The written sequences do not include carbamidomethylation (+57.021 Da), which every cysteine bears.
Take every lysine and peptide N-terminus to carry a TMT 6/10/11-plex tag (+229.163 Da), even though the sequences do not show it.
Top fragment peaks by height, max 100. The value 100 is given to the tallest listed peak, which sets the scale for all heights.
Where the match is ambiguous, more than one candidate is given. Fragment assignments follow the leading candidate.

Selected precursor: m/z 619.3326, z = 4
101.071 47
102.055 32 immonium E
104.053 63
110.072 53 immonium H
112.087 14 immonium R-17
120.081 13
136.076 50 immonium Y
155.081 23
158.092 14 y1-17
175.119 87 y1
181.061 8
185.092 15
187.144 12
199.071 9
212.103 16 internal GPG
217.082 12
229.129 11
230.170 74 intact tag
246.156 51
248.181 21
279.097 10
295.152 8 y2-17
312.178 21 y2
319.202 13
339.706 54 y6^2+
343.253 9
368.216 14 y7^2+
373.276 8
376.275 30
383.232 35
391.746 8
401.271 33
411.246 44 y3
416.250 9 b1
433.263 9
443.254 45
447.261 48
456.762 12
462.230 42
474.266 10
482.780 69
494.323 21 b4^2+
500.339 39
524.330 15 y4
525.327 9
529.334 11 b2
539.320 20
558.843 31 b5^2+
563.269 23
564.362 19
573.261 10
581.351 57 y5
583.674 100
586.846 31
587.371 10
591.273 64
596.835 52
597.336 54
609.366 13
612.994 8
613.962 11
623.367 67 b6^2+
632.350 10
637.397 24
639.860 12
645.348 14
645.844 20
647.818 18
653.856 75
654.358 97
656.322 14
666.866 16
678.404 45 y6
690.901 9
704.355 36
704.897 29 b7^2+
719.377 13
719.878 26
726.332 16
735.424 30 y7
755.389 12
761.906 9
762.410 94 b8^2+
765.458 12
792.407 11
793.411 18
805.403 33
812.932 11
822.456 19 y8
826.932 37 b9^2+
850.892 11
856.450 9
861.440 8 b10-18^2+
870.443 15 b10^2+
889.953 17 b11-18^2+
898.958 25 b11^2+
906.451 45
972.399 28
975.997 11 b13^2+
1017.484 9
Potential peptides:
#1 WITKEEYDESGPGIVHR [0.99]
PTMs: only the fixed ones
Formula: C106[13C]8H174N26[15N]2O33
Mass error: +0.2 ppm
Intensity explained: 37%
Cleavages seen: 15 of 16
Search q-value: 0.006
Stretches of unproven order: T3-K4

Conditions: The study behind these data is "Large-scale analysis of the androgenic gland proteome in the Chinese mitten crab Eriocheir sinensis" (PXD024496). The sample analysed here came from Eriocheir sinensis. Androgenic glands ground in liquid nitrogen, sonicated in lysis buffer, proteins digested; peptides likely fractionated and analysed by LC-MS/MS on a Q Exactive HF. Sample details: material: androgenic gland. Proteins were cut into peptides with trypsin. The fragmentation method was HCD, and the measurements were made on Q Exactive HF.